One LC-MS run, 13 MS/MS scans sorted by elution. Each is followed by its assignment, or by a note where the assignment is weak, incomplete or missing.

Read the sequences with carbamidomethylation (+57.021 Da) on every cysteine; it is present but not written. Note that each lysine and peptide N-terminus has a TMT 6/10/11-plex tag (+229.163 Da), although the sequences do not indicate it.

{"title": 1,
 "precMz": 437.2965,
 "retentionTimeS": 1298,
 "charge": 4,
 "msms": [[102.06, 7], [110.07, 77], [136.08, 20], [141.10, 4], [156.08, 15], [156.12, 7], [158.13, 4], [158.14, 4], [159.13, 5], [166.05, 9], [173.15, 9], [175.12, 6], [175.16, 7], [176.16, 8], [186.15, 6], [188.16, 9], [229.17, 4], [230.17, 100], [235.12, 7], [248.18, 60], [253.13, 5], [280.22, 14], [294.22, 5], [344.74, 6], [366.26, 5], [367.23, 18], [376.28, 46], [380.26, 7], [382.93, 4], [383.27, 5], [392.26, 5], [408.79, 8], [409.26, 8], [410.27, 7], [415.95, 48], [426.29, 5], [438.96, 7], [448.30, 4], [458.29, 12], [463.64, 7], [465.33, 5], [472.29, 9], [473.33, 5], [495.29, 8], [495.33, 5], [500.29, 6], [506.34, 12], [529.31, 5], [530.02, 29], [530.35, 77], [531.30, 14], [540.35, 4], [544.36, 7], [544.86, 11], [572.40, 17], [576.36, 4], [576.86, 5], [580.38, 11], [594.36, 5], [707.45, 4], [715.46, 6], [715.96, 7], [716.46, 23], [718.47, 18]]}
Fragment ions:
y(1)	376.28
y(3)	572.40
y(4)²⁺	465.33
y(6)²⁺	580.38
b(1)²⁺	294.22
b(2)²⁺	344.74
b(3)²⁺	409.26
b(4)³⁺	392.26
immonium E	102.06
intact tag	230.17
Peptide: KTEKPVK
ID confidence: favoured

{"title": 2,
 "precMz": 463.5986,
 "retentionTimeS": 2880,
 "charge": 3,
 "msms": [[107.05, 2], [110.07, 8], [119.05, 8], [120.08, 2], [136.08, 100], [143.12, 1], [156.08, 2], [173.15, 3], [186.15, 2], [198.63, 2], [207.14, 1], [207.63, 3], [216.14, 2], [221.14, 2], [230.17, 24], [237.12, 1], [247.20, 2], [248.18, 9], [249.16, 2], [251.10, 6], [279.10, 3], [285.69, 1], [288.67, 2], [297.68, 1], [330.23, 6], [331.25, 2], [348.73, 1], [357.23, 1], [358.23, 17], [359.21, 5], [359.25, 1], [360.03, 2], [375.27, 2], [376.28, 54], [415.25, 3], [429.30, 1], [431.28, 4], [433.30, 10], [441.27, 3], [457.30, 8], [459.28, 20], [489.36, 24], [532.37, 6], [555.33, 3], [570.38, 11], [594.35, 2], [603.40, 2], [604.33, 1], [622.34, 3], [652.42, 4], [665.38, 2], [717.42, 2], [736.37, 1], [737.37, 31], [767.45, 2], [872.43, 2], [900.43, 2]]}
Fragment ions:
y(1)	376.28
y(2)	489.36
y(3)	652.42
y(4)	767.45
b(1)	358.23
b(2)	459.28
b(3)	622.34
b(4)	737.37
b(5)	900.43
y(1)-NH3	359.25
b(2)-H2O	441.27
b(3)-H2O	604.33
a(1)	330.23
a(2)	431.28
a(3)	594.35
a(5)	872.43
int(YD-CO)	251.10
int(YD)	279.10
immonium Y	136.08
intact tag	230.17
Peptide: QTYDYLK
ID confidence: secure
Elemental formula: C59[13C]8H103N11[15N]2O18
Theoretical neutral mass: 1387.7753 Da
Bond coverage: 6 of 6

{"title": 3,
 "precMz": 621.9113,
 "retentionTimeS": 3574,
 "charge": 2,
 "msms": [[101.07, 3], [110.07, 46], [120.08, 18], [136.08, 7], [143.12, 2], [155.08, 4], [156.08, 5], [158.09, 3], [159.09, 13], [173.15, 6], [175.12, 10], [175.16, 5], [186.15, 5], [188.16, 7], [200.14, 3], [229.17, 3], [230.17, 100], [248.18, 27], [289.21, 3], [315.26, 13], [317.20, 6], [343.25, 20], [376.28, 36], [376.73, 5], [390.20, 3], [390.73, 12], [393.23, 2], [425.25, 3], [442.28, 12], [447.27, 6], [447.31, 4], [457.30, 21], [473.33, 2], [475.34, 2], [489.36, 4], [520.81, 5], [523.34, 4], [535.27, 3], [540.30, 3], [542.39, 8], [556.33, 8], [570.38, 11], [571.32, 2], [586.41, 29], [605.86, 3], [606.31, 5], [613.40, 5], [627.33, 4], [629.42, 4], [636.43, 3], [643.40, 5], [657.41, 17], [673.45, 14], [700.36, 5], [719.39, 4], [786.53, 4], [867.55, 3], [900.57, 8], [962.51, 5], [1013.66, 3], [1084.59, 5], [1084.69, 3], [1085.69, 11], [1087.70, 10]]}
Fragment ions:
y(1)	376.28
y(2)	489.36
y(3)	586.41
y(4)	673.45
y(5)	786.53
y(6)	900.57
b(1)	343.25
b(2)	457.30
b(3)	570.38
b(4)	657.41
b(6)	867.55
y(6)-NH3²⁺	442.28
a(1)	315.26
a(3)	542.39
a(4)	629.42
parent-NH3²⁺	613.40
intact tag	230.17
Peptide: LNLSPLK
ID confidence: uncertain
Alternative assignments: INLSPIK - uncertain

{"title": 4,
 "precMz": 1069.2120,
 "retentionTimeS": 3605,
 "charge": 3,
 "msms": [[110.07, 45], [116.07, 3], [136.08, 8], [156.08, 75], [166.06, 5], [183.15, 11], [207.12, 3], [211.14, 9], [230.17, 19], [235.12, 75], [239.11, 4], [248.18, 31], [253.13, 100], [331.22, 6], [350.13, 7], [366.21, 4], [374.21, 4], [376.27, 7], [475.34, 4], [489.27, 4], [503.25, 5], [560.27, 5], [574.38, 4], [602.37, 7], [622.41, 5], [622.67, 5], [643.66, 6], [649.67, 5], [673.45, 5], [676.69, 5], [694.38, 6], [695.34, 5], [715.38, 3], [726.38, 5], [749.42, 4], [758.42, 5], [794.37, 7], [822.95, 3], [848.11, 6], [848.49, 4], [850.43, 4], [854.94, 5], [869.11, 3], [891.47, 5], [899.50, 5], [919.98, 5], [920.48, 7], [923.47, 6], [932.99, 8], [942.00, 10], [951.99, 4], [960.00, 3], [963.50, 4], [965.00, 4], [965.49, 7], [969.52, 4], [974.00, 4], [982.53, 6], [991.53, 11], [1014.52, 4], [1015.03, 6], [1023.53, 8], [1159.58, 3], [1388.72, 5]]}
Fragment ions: none
Peptide: unknown

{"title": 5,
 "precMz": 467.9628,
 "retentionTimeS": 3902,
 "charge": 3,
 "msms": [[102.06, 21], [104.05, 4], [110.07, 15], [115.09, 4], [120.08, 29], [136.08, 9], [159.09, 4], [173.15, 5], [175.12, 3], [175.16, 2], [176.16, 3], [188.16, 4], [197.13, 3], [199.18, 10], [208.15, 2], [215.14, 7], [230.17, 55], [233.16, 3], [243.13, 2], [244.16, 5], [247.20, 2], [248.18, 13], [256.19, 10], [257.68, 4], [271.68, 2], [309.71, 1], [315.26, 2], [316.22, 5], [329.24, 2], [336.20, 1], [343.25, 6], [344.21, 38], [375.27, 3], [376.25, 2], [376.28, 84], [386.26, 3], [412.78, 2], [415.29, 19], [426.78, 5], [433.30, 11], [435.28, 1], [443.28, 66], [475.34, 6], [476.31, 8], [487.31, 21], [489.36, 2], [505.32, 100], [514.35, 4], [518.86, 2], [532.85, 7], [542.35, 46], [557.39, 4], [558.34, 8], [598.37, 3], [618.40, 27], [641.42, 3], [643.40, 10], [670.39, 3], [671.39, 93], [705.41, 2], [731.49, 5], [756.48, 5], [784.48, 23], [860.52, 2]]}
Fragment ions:
y(1)	376.28
y(2)	505.32
y(3)	618.40
y(3)²⁺	309.71
y(4)	731.49
y(5)	860.52
b(1)	344.21
b(2)	443.28
b(3)	542.35
b(4)	671.39
b(5)	784.48
y(2)-H2O	487.31
y(2)-H2O²⁺	244.16
a(1)	316.22
a(2)	415.29
a(3)	514.35
a(4)	643.40
a(5)	756.48
int(EL-CO)	215.14
int(EL)	243.13
immonium E	102.06
intact tag	230.17
Peptide: NVVELIEK
ID confidence: secure
Elemental formula: C58[13C]8H114N12[15N]2O18
Theoretical neutral mass: 1400.8645 Da
Bond coverage: 7 of 7

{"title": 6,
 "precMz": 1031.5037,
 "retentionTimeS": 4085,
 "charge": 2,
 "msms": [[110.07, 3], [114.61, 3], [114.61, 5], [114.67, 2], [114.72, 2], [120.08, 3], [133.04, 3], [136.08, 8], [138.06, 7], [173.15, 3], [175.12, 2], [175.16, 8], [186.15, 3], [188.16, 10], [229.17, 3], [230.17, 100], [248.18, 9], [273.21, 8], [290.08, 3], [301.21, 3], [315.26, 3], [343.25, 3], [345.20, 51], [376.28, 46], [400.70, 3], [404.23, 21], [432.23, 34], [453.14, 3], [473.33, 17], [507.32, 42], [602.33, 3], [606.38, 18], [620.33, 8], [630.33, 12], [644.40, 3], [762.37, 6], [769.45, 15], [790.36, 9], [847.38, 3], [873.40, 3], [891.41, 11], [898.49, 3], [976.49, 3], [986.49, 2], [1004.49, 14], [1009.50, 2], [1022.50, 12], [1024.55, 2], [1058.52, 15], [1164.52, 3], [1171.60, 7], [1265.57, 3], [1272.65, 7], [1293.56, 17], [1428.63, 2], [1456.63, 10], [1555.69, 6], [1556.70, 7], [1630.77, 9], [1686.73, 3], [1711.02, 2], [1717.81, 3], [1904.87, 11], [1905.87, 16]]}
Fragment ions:
y(1)	376.28
y(2)	507.32
y(3)	606.38
y(4)	769.45
y(5)	898.49
y(6)	1058.52
y(7)	1171.60
y(8)	1272.65
y(11)	1630.77
y(12)	1717.81
b(1)	345.20
b(2)	432.23
b(4)	630.33
b(5)	790.36
b(6)	891.41
b(7)	1004.49
b(8)	1164.52
b(9)	1293.56
b(10)	1456.63
b(11)	1555.69
b(12)	1686.73
b(6)-H2O	873.40
b(7)-H2O	986.49
a(2)	404.23
a(4)	602.33
a(5)	762.37
a(7)	976.49
a(9)	1265.57
a(10)	1428.63
parent-H2O²⁺	1022.50
int(CE)	290.08
int(CEY)	453.14
immonium C(cam)	133.04
immonium Y	136.08
intact tag	230.17
b(11)+i	1556.70
Peptide: DSPTCTICEYVMK
ID confidence: secure
Elemental formula: C82[13C]8H146N18[15N]2O28S3
Theoretical neutral mass: 2060.9987 Da
Bond coverage: 11 of 12

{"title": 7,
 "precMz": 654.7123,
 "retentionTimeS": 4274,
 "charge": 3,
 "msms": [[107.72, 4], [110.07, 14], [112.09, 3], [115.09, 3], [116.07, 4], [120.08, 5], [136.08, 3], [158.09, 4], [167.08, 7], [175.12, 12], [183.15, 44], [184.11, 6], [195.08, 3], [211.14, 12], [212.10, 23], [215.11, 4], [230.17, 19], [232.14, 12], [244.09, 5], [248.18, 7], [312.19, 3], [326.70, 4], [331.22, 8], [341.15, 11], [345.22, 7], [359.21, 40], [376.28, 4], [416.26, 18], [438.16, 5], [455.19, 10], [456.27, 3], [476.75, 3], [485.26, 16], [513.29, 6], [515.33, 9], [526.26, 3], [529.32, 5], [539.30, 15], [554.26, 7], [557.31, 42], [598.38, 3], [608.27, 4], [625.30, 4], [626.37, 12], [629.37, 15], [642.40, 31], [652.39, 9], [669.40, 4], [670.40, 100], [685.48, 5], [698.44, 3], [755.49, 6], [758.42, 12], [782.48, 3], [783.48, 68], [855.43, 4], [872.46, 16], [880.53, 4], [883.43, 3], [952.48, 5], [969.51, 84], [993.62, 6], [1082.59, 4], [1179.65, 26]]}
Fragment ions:
y(1)	175.12
y(2)	232.14
y(3)	345.22
y(4)	416.26
y(5)	515.33
y(6)	629.37
y(7)	758.42
y(8)	872.46
y(9)	969.51
y(9)²⁺	485.26
y(10)	1082.59
y(11)	1179.65
b(1)	359.21
b(2)	456.27
b(3)	557.31
b(4)	670.40
b(5)	783.48
b(6)	880.53
b(7)	993.62
y(1)-NH3	158.09
y(2)-NH3	215.11
y(8)-NH3	855.43
y(9)-NH3	952.48
y(9)-NH3²⁺	476.75
b(3)-H2O	539.30
b(4)-H2O	652.39
a(1)	331.22
a(3)	529.32
a(4)	642.40
a(5)	755.49
int(IP-CO)	183.15
int(PN-CO)	184.11
int(IP)	211.14
int(PN)	212.10
int(NE)	244.09
int(PTI)	312.19
int(PNE)	341.15
int(PNEN)	455.19
int(PNENV)	554.26
int(PNENVA)	625.30
immonium R-NH3	112.09
intact tag	230.17
Peptide: EPTIIPIPNENVAIGR
ID confidence: secure
Elemental formula: C85[13C]4H149N22[15N]O26
Theoretical neutral mass: 1961.1149 Da
Bond coverage: 15 of 15

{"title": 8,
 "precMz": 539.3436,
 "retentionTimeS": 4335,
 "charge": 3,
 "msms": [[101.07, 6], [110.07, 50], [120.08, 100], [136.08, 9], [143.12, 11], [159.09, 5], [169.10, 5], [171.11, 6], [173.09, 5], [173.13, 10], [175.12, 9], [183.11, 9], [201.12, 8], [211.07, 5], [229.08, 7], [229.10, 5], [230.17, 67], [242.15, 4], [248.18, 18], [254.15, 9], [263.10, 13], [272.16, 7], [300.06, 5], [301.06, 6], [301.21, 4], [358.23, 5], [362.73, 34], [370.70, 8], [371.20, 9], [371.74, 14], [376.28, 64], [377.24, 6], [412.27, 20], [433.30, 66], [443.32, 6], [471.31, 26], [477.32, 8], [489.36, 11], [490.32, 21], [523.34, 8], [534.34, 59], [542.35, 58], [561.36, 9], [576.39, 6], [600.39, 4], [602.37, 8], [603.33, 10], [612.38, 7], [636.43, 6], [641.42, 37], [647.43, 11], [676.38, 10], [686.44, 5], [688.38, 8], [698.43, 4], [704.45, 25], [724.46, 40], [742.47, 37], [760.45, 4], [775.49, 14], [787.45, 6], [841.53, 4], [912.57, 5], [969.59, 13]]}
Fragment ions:
y(1)	376.28
y(2)	433.30
y(3)	534.34
y(4)	647.43
y(5)	704.45
y(6)	775.49
b(1)	301.21
b(2)	358.23
b(3)	471.31
b(4)	542.35
b(5)	641.42
b(6)	742.47
b(7)	841.53
b(8)	912.57
b(9)	969.59
y(5)-H2O	686.44
b(6)-H2O	724.46
a(3)	443.32
int(GI-CO)	143.12
int(GI)	171.11
int(VT-CO)	173.13
int(VT-H2O)	183.11
int(VT)	201.12
int(GIA)	242.15
int(AVT-H2O)	254.15
int(AVT)	272.16
intact tag	230.17
Peptide: AGIAVTVAGLTGK
ID confidence: secure
Elemental formula: C67[13C]8H132N16[15N]2O20
Theoretical neutral mass: 1615.0074 Da
Bond coverage: 12 of 12

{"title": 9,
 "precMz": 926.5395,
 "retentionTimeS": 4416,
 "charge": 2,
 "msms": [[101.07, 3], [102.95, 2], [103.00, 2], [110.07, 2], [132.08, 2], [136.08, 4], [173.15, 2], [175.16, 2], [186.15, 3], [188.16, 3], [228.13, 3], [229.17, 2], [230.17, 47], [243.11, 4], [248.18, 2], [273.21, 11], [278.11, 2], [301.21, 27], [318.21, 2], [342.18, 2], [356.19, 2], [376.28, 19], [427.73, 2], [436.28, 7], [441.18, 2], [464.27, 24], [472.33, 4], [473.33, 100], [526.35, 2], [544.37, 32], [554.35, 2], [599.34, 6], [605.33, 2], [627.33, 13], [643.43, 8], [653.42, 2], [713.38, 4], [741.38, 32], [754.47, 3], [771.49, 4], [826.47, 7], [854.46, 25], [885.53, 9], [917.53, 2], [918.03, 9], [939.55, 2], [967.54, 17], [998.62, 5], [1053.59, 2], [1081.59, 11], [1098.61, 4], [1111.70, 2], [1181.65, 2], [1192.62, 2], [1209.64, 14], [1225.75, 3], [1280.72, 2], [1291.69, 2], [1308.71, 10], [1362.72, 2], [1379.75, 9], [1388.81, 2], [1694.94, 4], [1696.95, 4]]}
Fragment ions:
y(1)	376.28
y(2)	473.33
y(3)	544.37
y(4)	643.43
y(5)	771.49
y(6)	885.53
y(7)	998.62
y(8)	1111.70
y(9)	1225.75
y(10)	1388.81
b(1)	301.21
b(2)	464.27
b(3)	627.33
b(4)	741.38
b(5)	854.46
b(6)	967.54
b(7)	1081.59
b(8)	1209.64
b(9)	1308.71
b(10)	1379.75
y(3)-H2O	526.35
y(5)-NH3	754.47
b(8)-NH3	1192.62
b(9)-NH3	1291.69
b(10)-NH3	1362.72
a(1)	273.21
a(2)	436.28
a(3)	599.34
a(4)	713.38
a(5)	826.47
a(6)	939.55
a(7)	1053.59
a(8)	1181.65
a(9)	1280.72
parent-H2O²⁺	917.53
parent-NH3²⁺	918.03
int(NL)	228.13
int(NQ)	243.11
int(YN)	278.11
int(NQV)	342.18
int(LNQ)	356.19
int(YYN)	441.18
immonium Q	101.07
immonium Y	136.08
intact tag	230.17
Peptide: AYYNLLNQVAPK
ID confidence: secure
Elemental formula: C81[13C]8H140N18[15N]2O22
Theoretical neutral mass: 1851.0660 Da
Bond coverage: 11 of 11

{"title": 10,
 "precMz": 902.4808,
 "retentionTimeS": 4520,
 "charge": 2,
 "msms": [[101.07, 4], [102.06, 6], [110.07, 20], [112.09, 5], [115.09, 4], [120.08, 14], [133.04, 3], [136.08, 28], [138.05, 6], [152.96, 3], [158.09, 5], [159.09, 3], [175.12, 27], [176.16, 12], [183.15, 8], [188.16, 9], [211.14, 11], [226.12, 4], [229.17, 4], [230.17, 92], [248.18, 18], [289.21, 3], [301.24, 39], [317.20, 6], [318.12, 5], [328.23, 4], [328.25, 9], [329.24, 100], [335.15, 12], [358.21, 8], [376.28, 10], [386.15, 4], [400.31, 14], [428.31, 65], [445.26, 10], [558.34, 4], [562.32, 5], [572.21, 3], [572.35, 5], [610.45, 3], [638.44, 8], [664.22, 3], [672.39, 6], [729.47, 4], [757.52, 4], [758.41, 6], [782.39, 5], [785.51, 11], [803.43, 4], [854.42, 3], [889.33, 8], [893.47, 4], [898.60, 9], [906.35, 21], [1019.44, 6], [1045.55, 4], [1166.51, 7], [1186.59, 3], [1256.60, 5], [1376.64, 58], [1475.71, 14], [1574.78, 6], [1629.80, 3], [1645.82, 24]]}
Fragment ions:
y(1)	175.12
y(2)	335.15
y(7)	906.35
y(8)	1019.44
y(9)	1166.51
y(11)	1376.64
y(12)	1475.71
b(1)	329.24
b(2)	428.31
b(4)	638.44
b(5)	785.51
b(6)	898.60
y(1)-NH3	158.09
y(2)-NH3	318.12
y(5)-NH3	664.22
y(7)-NH3	889.33
a(1)	301.24
a(2)	400.31
a(4)	610.45
a(5)	757.52
parent-H2O²⁺	893.47
int(PL-CO)	183.15
int(PL)	211.14
int(PQ)	226.12
int(PLF)	358.21
int(PQC)	386.15
int(PQCGE)	572.21
immonium Q	101.07
immonium E	102.06
immonium R-NH3	112.09
immonium F	120.08
immonium C(cam)	133.04
intact tag	230.17
Peptide: VVPLFLPQCGECR
ID confidence: secure
Elemental formula: C77[13C]4H131N20[15N]O21S2
Theoretical neutral mass: 1802.9374 Da
Bond coverage: 7 of 12

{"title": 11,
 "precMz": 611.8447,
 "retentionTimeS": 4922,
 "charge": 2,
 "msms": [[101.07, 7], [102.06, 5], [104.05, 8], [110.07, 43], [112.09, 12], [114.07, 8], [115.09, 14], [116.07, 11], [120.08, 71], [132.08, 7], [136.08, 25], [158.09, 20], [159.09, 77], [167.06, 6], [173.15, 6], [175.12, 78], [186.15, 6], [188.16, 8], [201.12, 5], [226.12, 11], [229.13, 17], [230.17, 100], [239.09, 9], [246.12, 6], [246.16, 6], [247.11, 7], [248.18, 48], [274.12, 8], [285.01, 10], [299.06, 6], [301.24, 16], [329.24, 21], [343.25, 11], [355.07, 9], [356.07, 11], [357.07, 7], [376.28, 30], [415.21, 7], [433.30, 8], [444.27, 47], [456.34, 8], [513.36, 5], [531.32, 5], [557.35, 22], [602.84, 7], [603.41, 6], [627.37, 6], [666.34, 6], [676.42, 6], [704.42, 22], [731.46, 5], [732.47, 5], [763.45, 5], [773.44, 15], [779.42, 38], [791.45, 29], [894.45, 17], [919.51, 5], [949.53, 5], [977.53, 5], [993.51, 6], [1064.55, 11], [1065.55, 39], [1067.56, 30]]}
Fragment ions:
y(1)	175.12
y(2)	246.16
y(5)	666.34
y(7)	894.45
b(1)	329.24
b(3)	557.35
b(4)	704.42
b(6)	977.53
y(1)-NH3	158.09
y(2)-NH3	229.13
a(1)	301.24
a(4)	676.42
a(6)	949.53
parent-H2O²⁺	602.84
immonium E	102.06
immonium R-NH3	112.09
immonium F	120.08
intact tag	230.17
Peptide: VVEFCIAR
ID confidence: favoured

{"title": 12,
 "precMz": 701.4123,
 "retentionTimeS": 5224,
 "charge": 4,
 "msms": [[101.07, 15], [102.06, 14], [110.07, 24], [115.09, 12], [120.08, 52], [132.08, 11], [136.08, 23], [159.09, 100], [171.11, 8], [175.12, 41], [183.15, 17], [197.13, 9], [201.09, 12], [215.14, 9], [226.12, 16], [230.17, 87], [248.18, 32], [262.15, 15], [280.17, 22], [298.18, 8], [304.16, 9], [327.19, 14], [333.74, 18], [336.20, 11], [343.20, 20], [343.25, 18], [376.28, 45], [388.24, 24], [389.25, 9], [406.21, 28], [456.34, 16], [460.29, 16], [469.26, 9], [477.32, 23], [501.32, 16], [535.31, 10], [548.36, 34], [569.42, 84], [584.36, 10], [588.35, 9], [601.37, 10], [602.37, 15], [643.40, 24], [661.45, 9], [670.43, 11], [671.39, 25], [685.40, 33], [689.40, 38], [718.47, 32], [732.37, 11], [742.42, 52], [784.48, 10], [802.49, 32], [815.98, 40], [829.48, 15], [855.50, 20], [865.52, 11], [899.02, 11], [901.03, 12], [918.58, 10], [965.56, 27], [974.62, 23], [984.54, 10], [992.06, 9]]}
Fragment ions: none
Peptide: unknown

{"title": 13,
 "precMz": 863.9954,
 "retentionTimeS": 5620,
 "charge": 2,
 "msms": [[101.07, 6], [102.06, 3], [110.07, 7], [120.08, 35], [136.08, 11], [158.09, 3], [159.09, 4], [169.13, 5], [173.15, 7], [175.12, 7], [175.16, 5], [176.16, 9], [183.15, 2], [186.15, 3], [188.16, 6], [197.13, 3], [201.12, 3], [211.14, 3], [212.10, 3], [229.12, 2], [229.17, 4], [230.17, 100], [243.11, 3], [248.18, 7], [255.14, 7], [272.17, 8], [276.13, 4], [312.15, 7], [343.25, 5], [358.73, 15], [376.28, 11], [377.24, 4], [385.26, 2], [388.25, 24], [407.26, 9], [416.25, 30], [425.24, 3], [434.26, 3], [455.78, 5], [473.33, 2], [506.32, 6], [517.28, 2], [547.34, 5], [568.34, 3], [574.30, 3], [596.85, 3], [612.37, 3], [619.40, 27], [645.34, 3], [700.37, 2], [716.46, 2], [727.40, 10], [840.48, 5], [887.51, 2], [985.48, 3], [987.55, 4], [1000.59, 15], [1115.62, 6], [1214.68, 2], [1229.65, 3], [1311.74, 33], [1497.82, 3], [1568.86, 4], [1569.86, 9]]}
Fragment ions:
y(1)	175.12
y(2)	272.17
y(3)	385.26
y(7)	887.51
y(8)	1000.59
y(10)	1214.68
y(11)	1311.74
b(1)	416.25
b(3)	612.37
b(4)	727.40
b(5)	840.48
b(6)	987.55
b(7)	1115.62
b(8)	1229.65
y(1)-NH3	158.09
y(2)-NH3	255.14
a(1)	388.25
int(PVD)	312.15
int(PVDL)	425.24
int(PVDLFQ)	700.37
immonium Q	101.07
immonium F	120.08
immonium W	159.09
intact tag	230.17
Peptide: WPVDLFQNLLPR
ID confidence: secure
Elemental formula: C80[13C]4H128N19[15N]O19
Theoretical neutral mass: 1725.9769 Da
Bond coverage: 11 of 11

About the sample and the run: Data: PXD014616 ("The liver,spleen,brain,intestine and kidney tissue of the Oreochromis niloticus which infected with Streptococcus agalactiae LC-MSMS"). The biological material was derived from Oreochromis niloticus niloticus. Sample conditions: fraction: 10. Enzyme: trypsin. Fragment spectra were generated by HCD and measured on Q Exactive.